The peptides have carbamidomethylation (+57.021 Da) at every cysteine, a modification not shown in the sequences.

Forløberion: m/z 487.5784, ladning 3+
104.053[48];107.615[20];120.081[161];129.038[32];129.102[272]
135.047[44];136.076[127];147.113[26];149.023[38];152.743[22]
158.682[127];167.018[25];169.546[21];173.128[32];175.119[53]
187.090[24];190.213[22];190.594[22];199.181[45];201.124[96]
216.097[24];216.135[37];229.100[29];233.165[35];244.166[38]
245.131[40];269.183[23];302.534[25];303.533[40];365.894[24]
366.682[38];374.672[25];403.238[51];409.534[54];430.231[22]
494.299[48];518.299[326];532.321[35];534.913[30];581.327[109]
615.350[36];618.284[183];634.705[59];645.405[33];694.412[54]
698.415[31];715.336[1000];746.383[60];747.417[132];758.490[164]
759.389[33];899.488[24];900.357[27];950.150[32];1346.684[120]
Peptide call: KIEFPMPNEEAR 0.90
Molecular formula: C64H101N17O20S
Calculated mass: 1459.7129 Da
Precursor mass error: +0.3 ppm
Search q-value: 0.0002
Species: Homo sapiens
Order not fixed by the main ion series: K1-F4, N8-A11
Peak labels: 715.34: y6; 518.30: b4; 618.28: y5; 120.08: imm. F; 746.38: b6; 175.12: y1; 104.05: imm. M; 615.35: b5; 229.10: internal-PM

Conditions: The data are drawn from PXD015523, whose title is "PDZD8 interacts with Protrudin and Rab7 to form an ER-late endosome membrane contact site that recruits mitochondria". Sample source (organism): Homo sapiens. Recorded for this sample: strain: HCT116; material: cells; treatment: DSP crosslinking; extract: immunoprecipitation, on-bead tryptic digest. Protease for the digest: trypsin. The mass spectrometer used for acquisition was Q Exactive Plus. Multiply charged fragments may be listed at their singly charged m/z, since the data were charge-deconvoluted.